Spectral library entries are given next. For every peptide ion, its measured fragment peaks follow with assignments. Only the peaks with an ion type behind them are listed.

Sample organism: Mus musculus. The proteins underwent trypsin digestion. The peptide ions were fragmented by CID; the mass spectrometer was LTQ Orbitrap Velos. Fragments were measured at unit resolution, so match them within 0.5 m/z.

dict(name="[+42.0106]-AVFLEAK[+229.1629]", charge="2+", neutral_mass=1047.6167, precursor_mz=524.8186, mass_to_charge=[213.13,360.19,376.30,447.36,468.78,473.30,576.38,602.34,673.37,689.49], intensity=[4,26,100,65,19,46,61,42,39,13], annotation=["b2","b3","y1","y2","y6^2","b4","y3","b5","b6","y4"])
Conf.: confident, 99%

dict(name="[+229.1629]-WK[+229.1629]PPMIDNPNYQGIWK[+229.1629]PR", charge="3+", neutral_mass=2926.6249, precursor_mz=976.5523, mass_to_charge=[721.16,744.61,773.56,774.51,801.72,815.42,985.60,986.62,1078.35,1113.65,1256.95,1276.77,1277.69,1326.69,1327.69,1377.35,1440.75,1441.74], intensity=[31,50,51,20,100,19,17,13,81,19,22,15,15,57,35,18,13,12], annotation=["b8^2","y10^2","b2","b2 13C","y11^2","y4","y6","y6 13C","y16^2","y7","y17^2","y8","y8 13C","b7","b7 13C","b17^2","b8","b8 13C"])
Conf.: confident, 99%

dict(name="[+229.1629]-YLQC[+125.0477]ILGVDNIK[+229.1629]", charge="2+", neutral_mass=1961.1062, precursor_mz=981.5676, mass_to_charge=[365.28,376.35,393.24,506.31,603.50,634.45,718.33,834.55,862.36,863.40,874.50,875.60,947.53,972.94,987.64,1070.58,1088.50,1100.66,1145.65,1216.70,1244.57,1328.70,1359.65,1360.64,1456.82,1473.77,1569.79,1586.75], intensity=[12,40,26,19,88,22,51,13,60,14,91,13,18,44,31,23,73,26,46,14,42,40,100,31,21,19,43,20], annotation=["a1","y1","b1","b2","y3","b3","y4","a4","b4","b4 13C","y6","y6 13C","a5","precursor-H2O^2","y7","b6-H2O","b6","y8","b7","a8","b8","y9","b9","b9 13C","y10","b10","y11","b11"])
Conf.: confident, 99%

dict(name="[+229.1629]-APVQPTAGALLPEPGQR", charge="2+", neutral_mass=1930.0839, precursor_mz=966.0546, mass_to_charge=[301.39,457.26,469.34,497.39,597.48,625.32,683.31,684.28,796.51,815.90,823.50,894.47,895.42,909.46,1022.66,1037.43,1038.46,1090.47,1108.59,1135.70,1209.53,1248.68,1249.77,1288.53,1306.58,1307.58,1416.64,1417.64,1434.75,1474.76,1475.75,1533.75,1630.79,1631.85,1756.94], intensity=[17,45,5,14,13,41,48,7,11,9,10,11,5,11,11,17,6,4,13,19,7,56,10,5,100,25,5,14,7,51,7,6,90,17,5], annotation=["b1","y4","a3","b3","a4","b4","y6","y6 13C","y7","y16^2","b6","b7","b7 13C","y8","b9","y10","y10 13C","y11-H2O","y11","b10","y12","b11","b11 13C","y13-H2O","y13","y13 13C","y14-H2O","y14-NH3","y14","b13","b13 13C","y15","y16","y16 13C","b16"])
Conf.: confident, 99%

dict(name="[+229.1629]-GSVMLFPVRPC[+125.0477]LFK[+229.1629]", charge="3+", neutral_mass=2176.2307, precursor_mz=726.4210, mass_to_charge=[374.22,376.34,473.36,604.39,609.06,864.51,902.56,946.17,961.55], intensity=[20,31,30,58,71,100,60,28,83], annotation=["b2","y1","b3","b4","y7^2 or b9^2","y4 or b6","y12^2","y13^2","y5 or b7"])
Conf.: confident, 98%

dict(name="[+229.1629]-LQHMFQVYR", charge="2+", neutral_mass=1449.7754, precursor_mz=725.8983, mass_to_charge=[315.18,321.17,343.24,370.28,437.33,443.60,471.28,507.80,557.38,565.26,580.37,608.37,638.98,711.34,712.30,717.15,739.35,843.39,844.41,886.43,887.31,980.44,981.40,1014.43,1090.49,1091.51,1108.45,1109.50,1113.51,1114.56,1248.58,1276.52,1277.50], intensity=[19,6,33,7,10,16,45,85,52,9,12,44,10,6,36,59,28,44,5,23,7,89,15,30,7,10,100,16,44,8,6,47,7], annotation=["a1","y2-NH3","b1","b4^2","y3","b5^2","b2","b6^2","b7^2","y4","a3","b3","b8^2","a4","y5","precursor-H2O^2","b4","y6","y6 13C","b5","b5 13C","y7","y7 13C","b6","y8-H2O","y8-NH3","y8","y8 13C","b7","b7 13C","a8","b8","b8 13C"])
Conf.: confident, 99%